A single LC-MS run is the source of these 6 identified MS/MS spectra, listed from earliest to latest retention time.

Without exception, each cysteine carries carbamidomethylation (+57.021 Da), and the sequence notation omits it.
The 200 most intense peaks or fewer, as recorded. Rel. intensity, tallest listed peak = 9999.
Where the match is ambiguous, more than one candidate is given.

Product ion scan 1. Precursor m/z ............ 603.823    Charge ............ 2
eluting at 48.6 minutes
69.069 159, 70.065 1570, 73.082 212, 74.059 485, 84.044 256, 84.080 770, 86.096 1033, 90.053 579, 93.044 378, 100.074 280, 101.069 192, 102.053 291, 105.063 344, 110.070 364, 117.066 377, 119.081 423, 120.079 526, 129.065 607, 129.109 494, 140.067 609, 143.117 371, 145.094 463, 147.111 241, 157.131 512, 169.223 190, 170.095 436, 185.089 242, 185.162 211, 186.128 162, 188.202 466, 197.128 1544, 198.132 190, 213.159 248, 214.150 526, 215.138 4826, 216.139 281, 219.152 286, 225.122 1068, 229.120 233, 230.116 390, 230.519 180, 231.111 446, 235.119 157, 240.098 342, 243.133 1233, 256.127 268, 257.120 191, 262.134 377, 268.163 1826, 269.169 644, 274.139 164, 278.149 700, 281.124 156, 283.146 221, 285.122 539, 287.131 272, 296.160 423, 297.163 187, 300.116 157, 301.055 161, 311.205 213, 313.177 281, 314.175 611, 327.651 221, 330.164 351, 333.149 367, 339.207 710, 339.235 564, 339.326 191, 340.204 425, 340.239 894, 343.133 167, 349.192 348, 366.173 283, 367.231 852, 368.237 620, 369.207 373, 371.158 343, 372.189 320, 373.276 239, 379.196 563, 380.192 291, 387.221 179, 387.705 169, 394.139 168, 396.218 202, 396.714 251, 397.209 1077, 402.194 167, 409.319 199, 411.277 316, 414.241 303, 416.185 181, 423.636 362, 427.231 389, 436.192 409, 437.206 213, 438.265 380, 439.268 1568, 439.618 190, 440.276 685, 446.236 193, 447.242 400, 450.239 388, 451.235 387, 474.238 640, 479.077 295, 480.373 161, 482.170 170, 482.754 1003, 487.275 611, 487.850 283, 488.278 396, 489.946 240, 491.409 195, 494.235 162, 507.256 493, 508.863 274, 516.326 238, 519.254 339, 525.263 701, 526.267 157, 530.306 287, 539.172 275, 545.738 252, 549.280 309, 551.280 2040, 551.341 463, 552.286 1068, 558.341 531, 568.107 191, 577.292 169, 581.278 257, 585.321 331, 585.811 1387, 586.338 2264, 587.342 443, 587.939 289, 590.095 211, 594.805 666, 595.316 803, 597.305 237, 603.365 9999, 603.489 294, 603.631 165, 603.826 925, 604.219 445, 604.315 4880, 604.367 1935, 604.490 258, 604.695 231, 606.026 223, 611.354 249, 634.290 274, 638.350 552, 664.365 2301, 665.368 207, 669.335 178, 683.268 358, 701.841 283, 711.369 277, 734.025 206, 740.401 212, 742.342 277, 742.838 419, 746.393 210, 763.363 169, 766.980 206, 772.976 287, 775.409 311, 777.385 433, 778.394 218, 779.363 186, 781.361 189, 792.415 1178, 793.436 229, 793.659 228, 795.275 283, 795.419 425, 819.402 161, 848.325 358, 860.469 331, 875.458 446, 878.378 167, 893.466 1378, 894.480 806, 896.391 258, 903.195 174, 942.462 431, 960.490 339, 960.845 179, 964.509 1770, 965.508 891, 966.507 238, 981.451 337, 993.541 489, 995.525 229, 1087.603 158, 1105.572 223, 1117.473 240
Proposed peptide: EIATQITTAMK
Probability: 99%
Precursor neutral mass: 1205.631 Da
Labelled peaks: imm. T at 74.06, imm. E-H2O at 84.04, imm. K-NH3 at 84.08, imm. L/I at 86.10, imm. Q at 101.07, a1 at 102.05, y1 at 147.11, a2 at 215.14, a2 isotope at 216.14, b2-H2O at 225.12, b2 at 243.13, internal TTA-H2O at 256.13, internal TTA at 274.14, y2 at 278.15, b3-H2O at 296.16, b3-H2O isotope at 297.16, b3 at 314.18, y3 at 349.19, internal ITTA at 387.22, y7-H2O^2+ at 387.71, y7^2+ at 396.71, b4-H2O at 397.21, y8^2+ at 447.24, y4 at 450.24, y9-NH3^2+ at 474.24, y9^2+ at 482.75, b5-H2O at 525.26, b5-H2O isotope at 526.27, y10-H2O^2+ at 530.31, y5 at 551.28, y5 isotope at 552.29, prec-H2O^2+ at 594.81, prec-NH3^2+ at 595.32, b6-H2O at 638.35, y6 at 664.37, y6 isotope at 665.37, y7-NH3 at 775.41, y7 at 792.42, y8-H2O at 875.46, y8 at 893.47, y9 at 964.51, y9 isotope at 965.51, y9 2nd isotope at 966.51

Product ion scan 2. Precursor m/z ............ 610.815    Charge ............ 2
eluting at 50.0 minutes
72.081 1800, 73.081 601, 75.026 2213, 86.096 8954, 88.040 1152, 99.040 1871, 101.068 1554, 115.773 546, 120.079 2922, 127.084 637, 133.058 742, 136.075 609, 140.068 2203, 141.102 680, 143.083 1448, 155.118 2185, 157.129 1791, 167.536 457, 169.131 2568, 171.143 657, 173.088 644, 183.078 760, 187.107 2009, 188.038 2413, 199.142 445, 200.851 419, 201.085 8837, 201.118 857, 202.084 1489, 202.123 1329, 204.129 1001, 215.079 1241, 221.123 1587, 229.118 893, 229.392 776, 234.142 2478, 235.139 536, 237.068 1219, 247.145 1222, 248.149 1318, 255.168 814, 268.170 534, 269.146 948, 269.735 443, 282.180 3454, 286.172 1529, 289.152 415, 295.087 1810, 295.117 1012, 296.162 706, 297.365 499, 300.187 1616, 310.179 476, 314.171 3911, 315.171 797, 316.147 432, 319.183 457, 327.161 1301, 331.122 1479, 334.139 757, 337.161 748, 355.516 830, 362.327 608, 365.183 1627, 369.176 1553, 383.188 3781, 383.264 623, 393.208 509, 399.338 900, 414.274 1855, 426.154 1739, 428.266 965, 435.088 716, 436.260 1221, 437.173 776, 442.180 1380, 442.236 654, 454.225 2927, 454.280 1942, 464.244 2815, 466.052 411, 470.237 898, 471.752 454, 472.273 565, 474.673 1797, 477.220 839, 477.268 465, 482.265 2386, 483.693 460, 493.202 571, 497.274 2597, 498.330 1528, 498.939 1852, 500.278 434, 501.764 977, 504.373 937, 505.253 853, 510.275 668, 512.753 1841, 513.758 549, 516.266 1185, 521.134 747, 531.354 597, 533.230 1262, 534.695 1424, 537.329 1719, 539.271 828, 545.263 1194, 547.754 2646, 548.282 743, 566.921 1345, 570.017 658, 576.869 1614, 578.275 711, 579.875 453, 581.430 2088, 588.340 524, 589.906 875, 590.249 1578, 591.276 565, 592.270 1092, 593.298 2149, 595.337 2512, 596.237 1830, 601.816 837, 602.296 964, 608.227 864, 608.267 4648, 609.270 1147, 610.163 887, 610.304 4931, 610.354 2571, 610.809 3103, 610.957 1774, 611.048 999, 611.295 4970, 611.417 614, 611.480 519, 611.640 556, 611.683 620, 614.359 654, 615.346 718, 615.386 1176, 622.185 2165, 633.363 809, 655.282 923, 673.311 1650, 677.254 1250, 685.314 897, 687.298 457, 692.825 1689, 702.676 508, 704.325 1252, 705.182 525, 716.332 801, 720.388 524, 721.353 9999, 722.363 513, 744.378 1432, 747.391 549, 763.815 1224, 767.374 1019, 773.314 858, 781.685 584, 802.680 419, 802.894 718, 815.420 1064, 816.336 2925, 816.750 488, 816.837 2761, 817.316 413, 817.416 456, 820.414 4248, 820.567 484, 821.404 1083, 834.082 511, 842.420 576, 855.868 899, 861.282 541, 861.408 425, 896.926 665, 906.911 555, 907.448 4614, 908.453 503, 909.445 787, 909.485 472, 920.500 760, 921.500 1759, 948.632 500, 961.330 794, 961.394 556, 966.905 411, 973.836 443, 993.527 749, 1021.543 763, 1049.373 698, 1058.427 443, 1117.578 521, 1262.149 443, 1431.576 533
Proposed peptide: EAISVIMNESK
Probability: 99%
Precursor neutral mass: 1219.615 Da
Labelled peaks: imm. V at 72.08, imm. L/I at 86.10, a2 at 173.09, b2-H2O at 183.08, b2 at 201.09, y2 at 234.14, internal ISV-H2O at 282.18, a3 at 286.17, b3-H2O at 296.16, internal ISV at 300.19, b3 at 314.17, internal NES at 331.12, b4-H2O at 383.19, y8^2+ at 454.23, y4 at 477.22, b5-H2O at 482.27, y9-H2O^2+ at 501.76, y5-H2O at 590.25, b6-H2O at 595.34, prec-NH3^2+ at 602.30, y5 at 608.27, y5 isotope at 609.27, prec^2+ at 610.81, y6-NH3 at 704.33, y6 at 721.35, b7 at 744.38, y7 at 820.41, y8 at 907.45, y8 isotope at 908.45

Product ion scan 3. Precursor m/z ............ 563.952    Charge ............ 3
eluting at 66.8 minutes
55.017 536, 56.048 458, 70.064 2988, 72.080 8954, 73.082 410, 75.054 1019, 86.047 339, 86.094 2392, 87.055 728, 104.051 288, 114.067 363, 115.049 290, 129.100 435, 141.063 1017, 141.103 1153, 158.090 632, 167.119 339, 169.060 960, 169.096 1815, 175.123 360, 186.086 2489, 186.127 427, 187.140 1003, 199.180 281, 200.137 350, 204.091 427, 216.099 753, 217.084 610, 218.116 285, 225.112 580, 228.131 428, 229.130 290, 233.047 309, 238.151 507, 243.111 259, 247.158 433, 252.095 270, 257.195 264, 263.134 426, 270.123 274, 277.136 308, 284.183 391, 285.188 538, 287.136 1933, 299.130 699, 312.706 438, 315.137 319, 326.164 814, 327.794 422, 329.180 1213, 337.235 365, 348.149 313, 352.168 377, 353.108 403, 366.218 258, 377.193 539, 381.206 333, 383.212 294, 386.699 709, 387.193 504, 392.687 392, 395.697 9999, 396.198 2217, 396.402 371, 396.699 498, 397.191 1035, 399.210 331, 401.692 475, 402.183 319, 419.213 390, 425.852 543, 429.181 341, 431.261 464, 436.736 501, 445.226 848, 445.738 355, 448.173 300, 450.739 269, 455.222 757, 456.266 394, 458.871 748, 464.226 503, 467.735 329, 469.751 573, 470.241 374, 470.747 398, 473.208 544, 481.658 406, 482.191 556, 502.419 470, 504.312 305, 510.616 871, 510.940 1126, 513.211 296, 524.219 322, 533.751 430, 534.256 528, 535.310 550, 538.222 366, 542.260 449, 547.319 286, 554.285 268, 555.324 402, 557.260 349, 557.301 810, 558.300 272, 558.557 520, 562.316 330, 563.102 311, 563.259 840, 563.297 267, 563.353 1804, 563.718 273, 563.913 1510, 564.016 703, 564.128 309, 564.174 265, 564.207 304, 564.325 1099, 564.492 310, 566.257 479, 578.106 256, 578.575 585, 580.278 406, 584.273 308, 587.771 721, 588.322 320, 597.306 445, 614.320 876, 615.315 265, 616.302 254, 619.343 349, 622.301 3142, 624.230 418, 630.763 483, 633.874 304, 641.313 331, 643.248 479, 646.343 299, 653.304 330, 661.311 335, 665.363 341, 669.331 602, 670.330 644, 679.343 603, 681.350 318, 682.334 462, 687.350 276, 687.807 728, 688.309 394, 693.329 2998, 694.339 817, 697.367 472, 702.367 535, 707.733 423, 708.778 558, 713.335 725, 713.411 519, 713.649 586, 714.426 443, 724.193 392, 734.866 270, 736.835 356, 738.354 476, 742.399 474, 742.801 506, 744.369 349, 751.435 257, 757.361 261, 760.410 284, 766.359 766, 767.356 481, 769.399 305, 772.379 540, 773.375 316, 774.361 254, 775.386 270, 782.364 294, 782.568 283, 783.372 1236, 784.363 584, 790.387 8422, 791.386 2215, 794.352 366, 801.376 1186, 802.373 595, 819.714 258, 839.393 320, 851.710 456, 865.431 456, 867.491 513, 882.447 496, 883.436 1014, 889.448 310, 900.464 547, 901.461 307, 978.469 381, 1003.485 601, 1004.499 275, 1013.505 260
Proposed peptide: GQTWTLNVPAGTSMAR
Probability: 99%
Precursor neutral mass: 1688.834 Da
Labelled peaks: imm. P at 70.06, imm. V at 72.08, imm. V isotope at 73.08, imm. L/I at 86.09, imm. N at 87.06, imm. M at 104.05, internal PA-CO at 141.10, a2 at 158.09, b2-NH3 at 169.06, internal PA at 169.10, b2 at 186.09, internal LN-CO at 200.14, internal LN at 228.13, y2-NH3 at 229.13, b3 at 287.14, internal TLN at 329.18, y3 at 377.19, y8-H2O^2+ at 386.70, y8^2+ at 395.70, y8^2+ isotope at 396.20, y8^2+ 2nd isotope at 396.70, y9^2+ at 445.23, y4 at 464.23, b4 at 473.21, y6 at 622.30, b6-H2O at 669.33, b6-NH3 at 670.33, b6 at 687.35, y7 at 693.33, y7 isotope at 694.34, y13^2+ at 702.37, y14-NH3^2+ at 744.37, y8-H2O at 772.38, b7-H2O at 783.37, b7-NH3 at 784.36, y8 at 790.39, y8 isotope at 791.39, b7 at 801.38, b7 isotope at 802.37, b8-H2O at 882.45, b8-NH3 at 883.44, y9 at 889.45, b8 at 900.46, b8 isotope at 901.46, y10 at 1003.49

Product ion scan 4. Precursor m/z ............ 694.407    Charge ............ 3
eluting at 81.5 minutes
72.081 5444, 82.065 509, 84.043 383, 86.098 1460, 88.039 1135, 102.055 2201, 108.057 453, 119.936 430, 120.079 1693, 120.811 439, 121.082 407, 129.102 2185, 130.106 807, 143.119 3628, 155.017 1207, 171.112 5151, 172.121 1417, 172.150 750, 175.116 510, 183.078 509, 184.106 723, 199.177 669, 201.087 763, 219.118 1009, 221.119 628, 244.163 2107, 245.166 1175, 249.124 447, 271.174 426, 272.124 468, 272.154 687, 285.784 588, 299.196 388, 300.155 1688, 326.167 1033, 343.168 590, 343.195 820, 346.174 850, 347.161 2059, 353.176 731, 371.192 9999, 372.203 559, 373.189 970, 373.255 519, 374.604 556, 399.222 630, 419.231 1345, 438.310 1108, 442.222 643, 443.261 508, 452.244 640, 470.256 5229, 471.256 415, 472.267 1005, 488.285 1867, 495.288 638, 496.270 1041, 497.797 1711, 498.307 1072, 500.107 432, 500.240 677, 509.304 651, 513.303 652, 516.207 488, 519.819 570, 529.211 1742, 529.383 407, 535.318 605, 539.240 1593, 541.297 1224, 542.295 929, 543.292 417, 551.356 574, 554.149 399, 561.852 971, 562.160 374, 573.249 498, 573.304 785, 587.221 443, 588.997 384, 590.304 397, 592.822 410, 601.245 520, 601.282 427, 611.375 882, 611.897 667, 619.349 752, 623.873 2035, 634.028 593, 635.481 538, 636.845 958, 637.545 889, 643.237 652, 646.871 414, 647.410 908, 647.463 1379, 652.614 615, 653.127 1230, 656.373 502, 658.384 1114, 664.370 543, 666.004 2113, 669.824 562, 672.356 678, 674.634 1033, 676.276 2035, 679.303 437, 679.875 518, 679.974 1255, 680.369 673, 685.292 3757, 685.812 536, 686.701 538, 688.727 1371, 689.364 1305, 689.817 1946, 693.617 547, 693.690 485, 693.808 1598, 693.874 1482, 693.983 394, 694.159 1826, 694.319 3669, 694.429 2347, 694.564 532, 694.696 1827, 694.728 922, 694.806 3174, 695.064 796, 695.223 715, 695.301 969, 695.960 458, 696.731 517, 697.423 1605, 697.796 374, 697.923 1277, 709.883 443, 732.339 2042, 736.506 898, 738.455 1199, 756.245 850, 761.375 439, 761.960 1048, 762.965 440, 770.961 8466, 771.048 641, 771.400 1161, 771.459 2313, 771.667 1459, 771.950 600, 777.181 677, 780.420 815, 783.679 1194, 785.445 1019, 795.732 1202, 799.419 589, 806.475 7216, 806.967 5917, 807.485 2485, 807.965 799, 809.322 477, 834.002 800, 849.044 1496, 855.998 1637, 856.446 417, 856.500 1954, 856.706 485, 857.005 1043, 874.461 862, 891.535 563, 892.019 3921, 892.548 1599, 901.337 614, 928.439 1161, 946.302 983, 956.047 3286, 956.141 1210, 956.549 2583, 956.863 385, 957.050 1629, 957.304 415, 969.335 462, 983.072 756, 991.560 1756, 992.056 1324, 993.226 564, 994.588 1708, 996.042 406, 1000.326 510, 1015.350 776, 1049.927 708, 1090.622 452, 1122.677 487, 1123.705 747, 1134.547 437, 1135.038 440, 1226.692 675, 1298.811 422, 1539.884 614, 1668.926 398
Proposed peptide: VAEAVAFTAVKPQLLVEAPK
Probability: 99%
Precursor neutral mass: 2080.199 Da
Labelled peaks: imm. V at 72.08, imm. E-H2O at 84.04, imm. L/I at 86.10, imm. E at 102.06, imm. F at 120.08, imm. F isotope at 121.08, y1-H2O at 129.10, a2 at 143.12, b2 at 171.11, internal AE at 201.09, y2 at 244.16, internal FT at 249.12, internal AEA at 272.12, y5^2+ at 272.15, b3 at 300.16, a4 at 343.20, b4-H2O at 353.18, b4 at 371.19, b5-H2O at 452.24, b5 at 470.26, b5 isotope at 471.26, y9^2+ at 497.80, a6 at 513.30, b6 at 541.30, internal PQLLV at 551.36, y10^2+ at 561.85, y11^2+ at 611.38, prec-NH3^3+ at 688.73, y13^2+ at 697.42, y13^2+ isotope at 697.92, y14-H2O^2+ at 761.96, y14^2+ at 770.96, b8-H2O at 771.40, y14^2+ isotope at 771.46, y15^2+ at 806.48, y16^2+ at 856.00, y16^2+ isotope at 856.50, y16^2+ 2nd isotope at 857.01, y17^2+ at 891.54, y18^2+ at 956.05, y18^2+ isotope at 956.55, y18^2+ 2nd isotope at 957.05, y19-NH3^2+ at 983.07, y19^2+ at 991.56, y19^2+ isotope at 992.06, y9 at 994.59, y10 at 1122.68

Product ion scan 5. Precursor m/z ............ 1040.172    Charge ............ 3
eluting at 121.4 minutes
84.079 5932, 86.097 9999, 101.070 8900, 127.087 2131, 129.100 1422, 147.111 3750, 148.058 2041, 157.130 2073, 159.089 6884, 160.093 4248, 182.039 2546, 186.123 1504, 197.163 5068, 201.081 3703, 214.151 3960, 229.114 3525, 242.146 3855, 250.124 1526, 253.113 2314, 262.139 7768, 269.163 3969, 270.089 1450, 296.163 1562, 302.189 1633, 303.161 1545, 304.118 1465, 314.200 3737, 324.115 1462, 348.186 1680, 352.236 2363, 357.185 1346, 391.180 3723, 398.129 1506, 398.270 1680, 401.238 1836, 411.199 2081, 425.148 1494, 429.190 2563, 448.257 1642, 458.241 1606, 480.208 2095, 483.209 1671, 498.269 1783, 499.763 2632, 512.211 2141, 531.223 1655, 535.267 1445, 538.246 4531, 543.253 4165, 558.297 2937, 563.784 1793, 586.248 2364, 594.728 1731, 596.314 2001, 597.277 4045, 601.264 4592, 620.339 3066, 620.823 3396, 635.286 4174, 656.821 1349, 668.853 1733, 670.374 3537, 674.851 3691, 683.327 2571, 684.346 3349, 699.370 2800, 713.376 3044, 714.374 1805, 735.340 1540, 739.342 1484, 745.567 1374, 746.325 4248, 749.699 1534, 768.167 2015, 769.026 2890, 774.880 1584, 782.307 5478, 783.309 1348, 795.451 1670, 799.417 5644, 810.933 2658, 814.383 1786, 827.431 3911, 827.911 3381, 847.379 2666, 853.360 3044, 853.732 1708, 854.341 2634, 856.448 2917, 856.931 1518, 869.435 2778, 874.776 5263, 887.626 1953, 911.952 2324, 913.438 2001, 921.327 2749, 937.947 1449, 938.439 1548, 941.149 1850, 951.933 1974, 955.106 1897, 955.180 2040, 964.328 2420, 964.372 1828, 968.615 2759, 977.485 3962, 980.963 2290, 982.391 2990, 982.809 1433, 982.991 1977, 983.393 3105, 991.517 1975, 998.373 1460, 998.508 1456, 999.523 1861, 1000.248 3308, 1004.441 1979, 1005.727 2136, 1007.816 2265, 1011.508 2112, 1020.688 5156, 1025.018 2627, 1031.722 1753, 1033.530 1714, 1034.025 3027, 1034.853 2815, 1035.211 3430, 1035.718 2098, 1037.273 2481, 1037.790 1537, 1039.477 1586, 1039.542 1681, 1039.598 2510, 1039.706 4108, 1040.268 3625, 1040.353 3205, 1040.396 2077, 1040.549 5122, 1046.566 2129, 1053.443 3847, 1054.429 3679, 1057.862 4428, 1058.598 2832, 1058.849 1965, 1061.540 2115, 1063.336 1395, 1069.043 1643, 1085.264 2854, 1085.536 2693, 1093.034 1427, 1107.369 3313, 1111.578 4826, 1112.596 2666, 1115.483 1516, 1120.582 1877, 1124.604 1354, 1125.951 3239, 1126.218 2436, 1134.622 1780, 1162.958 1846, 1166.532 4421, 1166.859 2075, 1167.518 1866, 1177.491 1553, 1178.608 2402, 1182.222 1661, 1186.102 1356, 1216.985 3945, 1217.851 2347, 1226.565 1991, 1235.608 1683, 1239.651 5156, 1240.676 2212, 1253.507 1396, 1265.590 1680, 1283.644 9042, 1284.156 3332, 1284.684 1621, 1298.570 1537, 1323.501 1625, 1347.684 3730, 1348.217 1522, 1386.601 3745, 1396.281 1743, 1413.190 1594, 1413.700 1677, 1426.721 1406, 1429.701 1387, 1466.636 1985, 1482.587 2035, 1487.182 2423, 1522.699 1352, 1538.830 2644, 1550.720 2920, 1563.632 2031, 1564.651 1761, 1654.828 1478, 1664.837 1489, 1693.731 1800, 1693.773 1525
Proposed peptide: KIEDAIEQAIQWLDGNQLAEADEFEDK
Probability: 99%
Precursor neutral mass: 3117.494 Da
Labelled peaks: imm. K-NH3 at 84.08, imm. L/I at 86.10, imm. Q at 101.07, y1 at 147.11, imm. W at 159.09, y2 at 262.14, y3 at 391.18, b9^2+ at 499.76, y4 at 538.25, internal QWLD at 543.25, b11^2+ at 620.34, b6 at 670.37, b12^2+ at 713.38, y6 at 782.31, y6 isotope at 783.31, b7 at 799.42, b14^2+ at 827.43, y15^2+ at 847.38, y7 at 853.36, y8-H2O at 964.37, y8 at 982.39, y8 isotope at 983.39, b9 at 998.51, y17^2+ at 1004.44, b18-NH3^2+ at 1025.02, b18^2+ at 1033.53, b18^2+ isotope at 1034.03, y9 at 1053.44, b19^2+ at 1069.04, b10 at 1111.58, y10 at 1166.53, b11 at 1239.65, y26-NH3^2+ at 1487.18, b13 at 1538.83, y14-NH3 at 1563.63, y15 at 1693.73

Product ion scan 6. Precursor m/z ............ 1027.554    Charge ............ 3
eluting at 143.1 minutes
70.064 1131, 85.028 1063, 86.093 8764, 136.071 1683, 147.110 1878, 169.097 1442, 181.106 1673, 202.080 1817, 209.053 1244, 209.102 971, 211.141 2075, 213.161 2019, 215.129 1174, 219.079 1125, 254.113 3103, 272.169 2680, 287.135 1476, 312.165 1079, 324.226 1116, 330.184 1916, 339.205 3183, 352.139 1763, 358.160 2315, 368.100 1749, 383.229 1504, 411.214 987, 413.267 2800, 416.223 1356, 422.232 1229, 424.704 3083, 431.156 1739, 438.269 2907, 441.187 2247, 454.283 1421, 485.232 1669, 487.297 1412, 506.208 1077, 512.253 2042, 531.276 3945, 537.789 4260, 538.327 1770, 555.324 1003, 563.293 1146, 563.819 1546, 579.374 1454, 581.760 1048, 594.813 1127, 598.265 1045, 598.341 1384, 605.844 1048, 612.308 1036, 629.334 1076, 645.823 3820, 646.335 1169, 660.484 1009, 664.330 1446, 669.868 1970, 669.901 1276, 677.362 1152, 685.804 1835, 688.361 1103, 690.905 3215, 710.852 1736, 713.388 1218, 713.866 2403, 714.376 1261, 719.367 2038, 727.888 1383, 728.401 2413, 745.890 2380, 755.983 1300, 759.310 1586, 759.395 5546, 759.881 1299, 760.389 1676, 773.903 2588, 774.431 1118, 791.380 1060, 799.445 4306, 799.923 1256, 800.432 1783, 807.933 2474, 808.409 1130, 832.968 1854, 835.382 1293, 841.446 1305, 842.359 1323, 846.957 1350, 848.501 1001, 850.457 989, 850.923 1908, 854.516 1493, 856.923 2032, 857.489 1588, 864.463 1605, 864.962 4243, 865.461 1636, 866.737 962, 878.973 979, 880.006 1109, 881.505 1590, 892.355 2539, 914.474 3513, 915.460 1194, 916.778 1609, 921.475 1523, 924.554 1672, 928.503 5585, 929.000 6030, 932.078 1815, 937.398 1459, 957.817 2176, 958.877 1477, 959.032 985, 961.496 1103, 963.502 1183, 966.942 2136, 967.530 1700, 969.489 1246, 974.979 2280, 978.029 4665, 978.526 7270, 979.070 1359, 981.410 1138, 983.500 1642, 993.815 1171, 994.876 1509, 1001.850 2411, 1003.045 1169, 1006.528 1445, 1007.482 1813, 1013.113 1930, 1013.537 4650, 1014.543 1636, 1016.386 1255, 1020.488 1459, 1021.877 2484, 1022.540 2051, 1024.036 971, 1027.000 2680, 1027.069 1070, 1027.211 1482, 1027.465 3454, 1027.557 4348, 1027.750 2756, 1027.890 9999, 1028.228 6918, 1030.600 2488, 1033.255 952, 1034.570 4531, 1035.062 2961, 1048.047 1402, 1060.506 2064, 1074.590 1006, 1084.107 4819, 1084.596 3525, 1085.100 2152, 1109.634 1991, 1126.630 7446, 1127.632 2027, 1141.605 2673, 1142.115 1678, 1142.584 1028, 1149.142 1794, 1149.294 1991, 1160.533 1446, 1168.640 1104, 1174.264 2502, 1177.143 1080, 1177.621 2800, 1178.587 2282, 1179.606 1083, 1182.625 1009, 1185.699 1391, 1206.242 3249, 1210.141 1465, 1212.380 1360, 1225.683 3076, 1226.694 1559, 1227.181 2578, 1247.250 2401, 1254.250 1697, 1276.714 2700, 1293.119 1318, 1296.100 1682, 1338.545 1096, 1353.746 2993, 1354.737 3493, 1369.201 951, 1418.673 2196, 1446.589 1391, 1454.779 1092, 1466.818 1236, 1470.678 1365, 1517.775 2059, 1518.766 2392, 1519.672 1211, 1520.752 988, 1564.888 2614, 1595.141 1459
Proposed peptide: HAM(+15.99)EIIHLLTDLNPIQVIVDAVVNSGPR
Probability: 90%
Precursor neutral mass: 3079.640 Da
Labelled peaks: imm. P at 70.06, imm. L/I at 86.09, a2 at 181.11, b2 at 209.10, y2 at 272.17, y3-NH3 at 312.17, internal PIQ at 339.21, y4 at 416.22, b7^2+ at 424.70, internal LNPI at 438.27, y5-H2O at 512.25, b9^2+ at 537.79, y11^2+ at 563.82, b5 at 598.27, y6-NH3 at 612.31, y6 at 629.33, b11^2+ at 645.82, y7 at 728.40, b13^2+ at 759.40, y8 at 799.45, b14^2+ at 807.93, b15^2+ at 864.46, y9 at 914.47, b16^2+ at 928.50, b16^2+ isotope at 929.00, b8 at 961.50, b17^2+ at 978.03, b17^2+ isotope at 978.53, y10 at 1013.54, y10 isotope at 1014.54, prec-NH3^3+ at 1021.88, prec^3+ at 1027.56, prec^3+ isotope at 1027.89, prec^3+ 2nd isotope at 1028.23, b18^2+ at 1034.57, b9 at 1074.59, b19^2+ at 1084.11, y11 at 1126.63, y11 isotope at 1127.63, b20^2+ at 1141.61, b20^2+ isotope at 1142.12, b21-NH3^2+ at 1168.64, b21^2+ at 1177.14, y12 at 1225.68, y12 isotope at 1226.69, y13 at 1353.75, y25-NH3^2+ at 1354.74, y14 at 1466.82, b13 at 1517.78, b13 isotope at 1518.77

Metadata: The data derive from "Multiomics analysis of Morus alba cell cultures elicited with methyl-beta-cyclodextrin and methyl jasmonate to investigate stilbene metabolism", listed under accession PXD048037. The analysed material came from Morus alba. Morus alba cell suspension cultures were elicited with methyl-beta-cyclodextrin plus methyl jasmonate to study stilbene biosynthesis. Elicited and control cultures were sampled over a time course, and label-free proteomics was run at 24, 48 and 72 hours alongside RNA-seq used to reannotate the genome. Lyophilized cells washed, phenol protein extraction, methanol/ammonium acetate precipitation, trypsin digestion, C18 cleanup; Agilent 1290 UHPLC with AdvanceBio Peptide mapping column, 3-40% ACN gradient, 6550 iFunnel Q-TOF, Auto MS/MS top 20, label-free. Recorded for this sample: material: suspension culture cells; extract: total protein, phenol extraction, tryptic digest. The protease used was trypsin. The measurements used 6550 iFunnel Q-TOF LC/MS as the mass spectrometer and CID for fragmentation.